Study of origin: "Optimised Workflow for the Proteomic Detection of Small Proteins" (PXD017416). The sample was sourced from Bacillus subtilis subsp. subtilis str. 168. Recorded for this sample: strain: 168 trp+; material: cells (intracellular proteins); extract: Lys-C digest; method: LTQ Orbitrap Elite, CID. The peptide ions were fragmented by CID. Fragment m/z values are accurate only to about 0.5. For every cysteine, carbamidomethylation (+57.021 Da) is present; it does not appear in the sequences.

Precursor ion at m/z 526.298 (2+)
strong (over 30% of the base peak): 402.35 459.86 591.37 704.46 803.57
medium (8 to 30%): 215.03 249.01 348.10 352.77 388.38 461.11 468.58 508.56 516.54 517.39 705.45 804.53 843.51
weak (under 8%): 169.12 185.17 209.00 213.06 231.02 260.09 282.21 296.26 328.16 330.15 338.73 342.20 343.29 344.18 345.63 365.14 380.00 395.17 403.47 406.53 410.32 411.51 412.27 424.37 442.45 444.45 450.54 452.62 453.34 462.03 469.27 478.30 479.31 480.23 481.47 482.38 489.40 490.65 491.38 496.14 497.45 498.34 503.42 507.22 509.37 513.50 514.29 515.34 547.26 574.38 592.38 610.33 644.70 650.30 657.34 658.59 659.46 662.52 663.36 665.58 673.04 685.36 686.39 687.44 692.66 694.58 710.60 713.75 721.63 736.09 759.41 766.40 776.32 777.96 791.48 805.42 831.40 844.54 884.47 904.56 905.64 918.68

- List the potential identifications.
  AHRILIVDD
P(correct): 99%

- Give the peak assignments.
  249.01	y2
348.10	y3
461.11	y4
843.51	y7
365.14	b3
478.30	b4
591.37	b5
704.46	b6
352.77	b6 2+
803.57	b7
402.35	b7 2+
459.86	b8 2+
231.02	y2-H2O
330.15	y3-H2O
517.39	precursor-H2O 2+
462.03	y4 M+1
479.31	b4 M+1
592.38	b5 M+1
705.45	b6 M+1
804.53	b7 M+1
844.54	y7 M+1

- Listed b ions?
  b3, b4, b5, b6, b7 and b8.

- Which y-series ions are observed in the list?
  y2, y3, y4 and y7.

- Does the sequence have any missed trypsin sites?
  The count is 1, after R3.

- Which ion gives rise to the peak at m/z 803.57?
  Peak at m/z 803.57, assigned b7: the first 7 residues (AHRILIV), charge 1+.